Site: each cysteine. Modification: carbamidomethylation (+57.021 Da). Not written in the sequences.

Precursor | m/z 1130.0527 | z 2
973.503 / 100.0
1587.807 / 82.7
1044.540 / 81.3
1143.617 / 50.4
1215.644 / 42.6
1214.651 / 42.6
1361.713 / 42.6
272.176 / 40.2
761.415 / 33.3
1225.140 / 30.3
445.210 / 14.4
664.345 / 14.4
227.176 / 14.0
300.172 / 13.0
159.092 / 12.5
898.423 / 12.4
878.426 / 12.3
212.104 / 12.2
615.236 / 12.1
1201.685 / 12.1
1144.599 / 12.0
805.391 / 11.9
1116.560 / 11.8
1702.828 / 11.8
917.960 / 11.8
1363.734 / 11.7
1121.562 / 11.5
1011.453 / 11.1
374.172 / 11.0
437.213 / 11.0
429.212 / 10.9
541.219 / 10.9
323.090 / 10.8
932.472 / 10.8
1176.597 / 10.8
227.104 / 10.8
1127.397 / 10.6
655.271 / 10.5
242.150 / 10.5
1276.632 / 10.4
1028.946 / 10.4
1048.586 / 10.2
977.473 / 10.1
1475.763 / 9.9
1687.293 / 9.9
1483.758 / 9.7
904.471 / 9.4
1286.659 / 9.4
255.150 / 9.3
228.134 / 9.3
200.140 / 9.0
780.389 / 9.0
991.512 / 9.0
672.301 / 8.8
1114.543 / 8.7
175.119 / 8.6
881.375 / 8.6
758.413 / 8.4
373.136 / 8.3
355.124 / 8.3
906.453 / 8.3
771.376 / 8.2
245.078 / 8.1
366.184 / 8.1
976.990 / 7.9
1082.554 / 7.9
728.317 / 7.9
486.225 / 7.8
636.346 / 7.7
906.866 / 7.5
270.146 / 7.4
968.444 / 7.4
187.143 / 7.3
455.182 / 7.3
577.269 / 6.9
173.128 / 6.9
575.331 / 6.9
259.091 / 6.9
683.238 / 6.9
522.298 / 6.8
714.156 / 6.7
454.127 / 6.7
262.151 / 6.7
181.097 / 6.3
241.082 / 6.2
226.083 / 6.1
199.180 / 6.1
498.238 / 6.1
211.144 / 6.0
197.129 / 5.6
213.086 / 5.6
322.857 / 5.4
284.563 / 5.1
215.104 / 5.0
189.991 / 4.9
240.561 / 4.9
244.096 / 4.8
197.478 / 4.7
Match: WLEENPEFAVAPDWTDIVK
Estimated confidence: firm, 99%
PTMs: none
Precursor error: +0.6 ppm
Share of listed intensity explained: 51%
Source protein: Chromodomain-helicase-DNA-binding protein 7 (CHD7, Q9P2D1)
Location: 2672-2690
Protein's organism: Homo sapiens
Observed mass: 2258.091 Da
Identified fragments: {"159.092": "imm(W)", "212.104": "int. NP", "213.086": "int. PD", "227.104": "int. PE", "241.082": "int. EE-H2O", "242.150": "int. AVA", "259.091": "int. EE", "272.176": "a2", "300.172": "b2", "355.124": "int. EEN-H2O", "373.136": "int. EEN", "374.172": "int. PEF", "429.212": "b3", "445.210": "int. PEFA", "655.271": "b5-NH3", "672.301": "b5", "761.415": "y6", "881.375": "b7-NH3", "973.503": "y8", "1044.540": "y9", "1143.617": "y10", "1214.651": "y11", "1215.644": "y11 isotope", "1361.713": "y12", "1587.807": "y14"}

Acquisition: The sample was obtained from Homo sapiens. Proteolysis: trypsin. Fragmentation by HCD.